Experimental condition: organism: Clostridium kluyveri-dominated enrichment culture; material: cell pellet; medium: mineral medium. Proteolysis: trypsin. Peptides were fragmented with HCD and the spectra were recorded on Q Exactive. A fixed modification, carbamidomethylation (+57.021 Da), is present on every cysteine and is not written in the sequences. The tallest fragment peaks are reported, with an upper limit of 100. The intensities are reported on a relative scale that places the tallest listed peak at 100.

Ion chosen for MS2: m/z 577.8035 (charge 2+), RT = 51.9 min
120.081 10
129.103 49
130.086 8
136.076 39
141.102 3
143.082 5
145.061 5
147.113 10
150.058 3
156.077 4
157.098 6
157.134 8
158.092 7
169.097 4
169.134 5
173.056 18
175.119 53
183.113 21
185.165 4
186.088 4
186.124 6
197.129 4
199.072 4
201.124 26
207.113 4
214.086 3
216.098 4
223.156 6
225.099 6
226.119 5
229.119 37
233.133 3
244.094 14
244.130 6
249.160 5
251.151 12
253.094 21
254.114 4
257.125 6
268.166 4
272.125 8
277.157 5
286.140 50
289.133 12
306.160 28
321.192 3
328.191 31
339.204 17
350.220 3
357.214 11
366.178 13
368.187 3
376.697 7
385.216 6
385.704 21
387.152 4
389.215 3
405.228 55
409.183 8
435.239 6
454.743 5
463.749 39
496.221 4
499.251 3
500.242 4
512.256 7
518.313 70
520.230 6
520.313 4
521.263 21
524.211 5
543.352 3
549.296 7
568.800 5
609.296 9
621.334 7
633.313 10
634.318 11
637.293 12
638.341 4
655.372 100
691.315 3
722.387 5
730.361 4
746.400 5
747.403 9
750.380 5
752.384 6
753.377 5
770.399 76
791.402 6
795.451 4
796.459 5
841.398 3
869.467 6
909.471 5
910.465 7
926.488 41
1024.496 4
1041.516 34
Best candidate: LDGVDHLVMR (confident)
Molecular formula: C49H83N15O15S
Theoretical neutral mass: 1153.5914 Da
Error: +0.9 ppm
Explained intensity: 73%
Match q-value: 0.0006
Neutral mass: 1153.592 Da
Order not shown by the fragments: none
Labelled peaks:
y1	175.119
y2	306.160
y3	405.228
y4	518.313
y5	655.372
y5^2	328.191
y6	770.399
y6^2	385.704
y7	869.467
y7^2	435.239
y8	926.488
y8^2	463.749
y9	1041.516
y9^2	521.263
b2	229.119
b3	286.140
b6	637.293
b7	750.380
y1-NH3	158.092
y2-NH3	289.133
y5-NH3	638.341
y6-H2O	752.384
y6-NH3	753.377
y6-H2O^2	376.697
y8-NH3	909.471
y8-H2O^2	454.743
y9-NH3	1024.496
y9-H2O^2	512.256
a2	201.124
a6	609.296
a7	722.387
p-H2O^2	568.800
internal-GV-CO	129.103
internal-DG-CO	145.061
internal-GV	157.098
internal-DG	173.056
internal-HL-CO	223.156
internal-DH-CO	225.099
internal-HL	251.151
internal-DH	253.094
internal-DGV	272.125
internal-HLV	350.220
internal-DHL	366.178
internal-DGVD	387.152
internal-GVDH	409.183